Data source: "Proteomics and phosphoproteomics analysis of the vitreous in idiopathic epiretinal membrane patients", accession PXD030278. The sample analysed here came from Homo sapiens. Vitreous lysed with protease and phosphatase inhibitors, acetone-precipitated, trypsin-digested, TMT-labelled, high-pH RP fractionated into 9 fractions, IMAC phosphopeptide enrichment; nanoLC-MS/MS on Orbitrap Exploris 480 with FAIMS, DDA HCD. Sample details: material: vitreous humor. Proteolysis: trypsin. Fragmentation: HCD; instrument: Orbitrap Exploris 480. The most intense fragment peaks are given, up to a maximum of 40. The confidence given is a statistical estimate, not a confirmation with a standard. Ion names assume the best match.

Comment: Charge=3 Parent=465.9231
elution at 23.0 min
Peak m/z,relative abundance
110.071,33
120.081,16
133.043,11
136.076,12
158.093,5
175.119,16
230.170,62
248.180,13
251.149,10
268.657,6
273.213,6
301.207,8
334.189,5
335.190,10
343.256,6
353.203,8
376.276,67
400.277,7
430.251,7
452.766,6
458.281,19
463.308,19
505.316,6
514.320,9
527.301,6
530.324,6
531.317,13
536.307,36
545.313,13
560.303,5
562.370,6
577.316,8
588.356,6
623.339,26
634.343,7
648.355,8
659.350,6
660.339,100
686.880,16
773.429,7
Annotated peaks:
376.276	y1
536.307	y2
268.657	y2 2+
623.339	y3
343.256	b1
458.281	b2
545.313	b3
660.339	b4
773.429	b5
527.301	b3-H2O
133.043	imm(C(cam))
230.170	whole tag
Leading candidate: (tmt)-LDSDLSC(cam)K(tmt)
How sure: secure, 99%
Calculated monoisotopic mass: 1394.7481 Da; Intensity explained: 56%; Backbone bonds with an ion: 7 of 7; Protein: Pigment epithelium-derived factor (SERPINF1, P36955); Residues: 255-262; Termini: one end was not made by the enzyme